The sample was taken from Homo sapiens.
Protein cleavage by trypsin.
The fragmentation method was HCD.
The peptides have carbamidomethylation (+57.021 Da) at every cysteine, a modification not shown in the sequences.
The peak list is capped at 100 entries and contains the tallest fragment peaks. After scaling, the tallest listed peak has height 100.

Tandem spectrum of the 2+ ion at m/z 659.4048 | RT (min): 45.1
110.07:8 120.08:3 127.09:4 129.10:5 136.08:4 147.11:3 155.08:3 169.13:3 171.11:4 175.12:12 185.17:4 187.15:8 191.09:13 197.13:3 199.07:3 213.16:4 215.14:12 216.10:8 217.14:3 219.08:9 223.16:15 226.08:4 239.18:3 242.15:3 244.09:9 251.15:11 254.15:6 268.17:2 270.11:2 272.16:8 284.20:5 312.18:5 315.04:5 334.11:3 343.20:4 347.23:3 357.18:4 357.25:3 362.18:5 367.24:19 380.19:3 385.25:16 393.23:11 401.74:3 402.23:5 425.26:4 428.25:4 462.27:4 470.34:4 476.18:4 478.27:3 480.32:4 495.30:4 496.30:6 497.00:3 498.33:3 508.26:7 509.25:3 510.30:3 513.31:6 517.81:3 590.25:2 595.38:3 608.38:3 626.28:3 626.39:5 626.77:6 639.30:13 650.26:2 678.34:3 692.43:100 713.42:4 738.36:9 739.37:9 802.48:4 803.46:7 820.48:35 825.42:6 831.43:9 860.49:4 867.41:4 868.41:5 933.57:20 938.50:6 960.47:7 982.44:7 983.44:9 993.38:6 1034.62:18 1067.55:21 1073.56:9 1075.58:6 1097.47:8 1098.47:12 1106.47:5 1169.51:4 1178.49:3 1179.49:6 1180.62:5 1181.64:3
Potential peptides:
#1 IGITLQPVALHR (high, 99%)
PTMs: none; Formula: C60H104N18O15; Calculated mass: 1316.7929 Da; Mass error: +1.7 ppm; Source protein: YEATS domain-containing protein 2 (YEATS2, Q9ULM3); Position in protein: 1338-1349; Organism: Homo sapiens; Measured neutral mass: 1316.795 Da; Order taken from the database: I1-G2, P7-V8
Labelled peaks:
mz,ion
110.07,imm(H)
171.11,b2+
175.12,y1+
254.15,int(GIT-H2O)
268.17,int(PVA)
272.16,int(GIT)
284.20,b3+
312.18,y2+
343.20,int(TLQ)
357.25,a4+
367.24,b4-H2O+
385.25,b4+
402.23,y7-NH3++
425.26,y3+
470.34,a5+
480.32,b5-H2O+
496.30,y4+
498.33,b5+
517.81,y9++
608.38,b6-H2O+
626.39,b6+
692.43,y6+
803.46,y7-NH3+
820.48,y7+
933.57,y8+
1034.62,y9+